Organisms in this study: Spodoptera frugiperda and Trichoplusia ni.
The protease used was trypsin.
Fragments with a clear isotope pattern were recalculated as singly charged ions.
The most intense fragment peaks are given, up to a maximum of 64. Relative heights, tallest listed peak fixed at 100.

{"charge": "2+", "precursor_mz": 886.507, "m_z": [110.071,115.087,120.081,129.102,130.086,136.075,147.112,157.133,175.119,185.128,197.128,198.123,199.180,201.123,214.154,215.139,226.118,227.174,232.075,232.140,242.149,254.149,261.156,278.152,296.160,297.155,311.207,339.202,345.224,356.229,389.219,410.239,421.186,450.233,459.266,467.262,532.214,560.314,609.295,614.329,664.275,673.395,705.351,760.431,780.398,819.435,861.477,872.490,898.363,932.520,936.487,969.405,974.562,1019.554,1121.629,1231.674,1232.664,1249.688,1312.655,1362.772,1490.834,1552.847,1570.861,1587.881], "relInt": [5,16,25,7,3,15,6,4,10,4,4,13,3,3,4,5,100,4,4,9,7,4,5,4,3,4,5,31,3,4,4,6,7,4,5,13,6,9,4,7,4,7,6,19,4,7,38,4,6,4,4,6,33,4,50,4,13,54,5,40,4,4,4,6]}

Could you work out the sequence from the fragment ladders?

Precursor (2+) at m/z 886.507: neutral mass 1770.999 Da.

y ions, from the C-terminus, starting at water plus a proton (19.018):
y1 175.119: +156.101 = R
y2 232.140: +57.021 = G
y3 345.224: +113.084 = L/I
y4 459.266: +114.042 = N
y5 560.314: +101.048 = T
y6 673.395: +113.081 = L/I
y7 760.431: +87.036 = S
y8 861.477: +101.046 = T
y9 974.562: +113.085 = L/I
y10 1121.629: +147.067 = F
y11 1249.688: +128.059 = Q
y12 1362.772: +113.084 = L/I
y13 1490.834: +128.062 = Q
y14 1587.881: +97.047 = P
From the end of the y ladder to the whole peptide (MH+): 184.13 = possibly A + L/I (order not shown)

b series, read from the N-terminus, beginning at a proton (1.007):
b2 185.128: +184.121 = possibly A + L/I (order not shown)
b4 410.239: +225.111 = possibly P + Q (order not shown)

Together the steps give [184.121]PQLQFLTSLTNLGR, with each open stretch written as its mass. I and L are not distinguished.

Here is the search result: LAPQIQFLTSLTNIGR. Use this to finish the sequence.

184.121 Da is LA, whose residues add up to 184.121.
Calculated mass 1770.999 Da; observed 1770.999 Da.

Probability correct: 0.99
Peak annotations:
175.119	y1 +R
232.140	y2 +G
345.224	y3 +I
459.266	y4 +N
560.314	y5 +T
673.395	y6 +L
760.431	y7 +S
861.477	y8 +T
974.562	y9 +L
1121.629	y10 +F
1249.688	y11 +Q
1362.772	y12 +I
1490.834	y13 +Q
1587.881	y14 +P
185.128	b2 +LA
410.239	b4 +PQ
1231.674	y11-H2O
1232.664	y11-NH3
1570.861	y14-NH3
157.133	a2
197.128	int LT-H2O
198.123	int PQ-CO
201.123	int SL
214.154	int QI-CO
215.139	int LT
226.118	int PQ
242.149	int QI
297.155	int APQ
339.202	int PQI
389.219	int IQF
467.262	int PQIQ
614.329	int PQIQF
120.081	imm(F)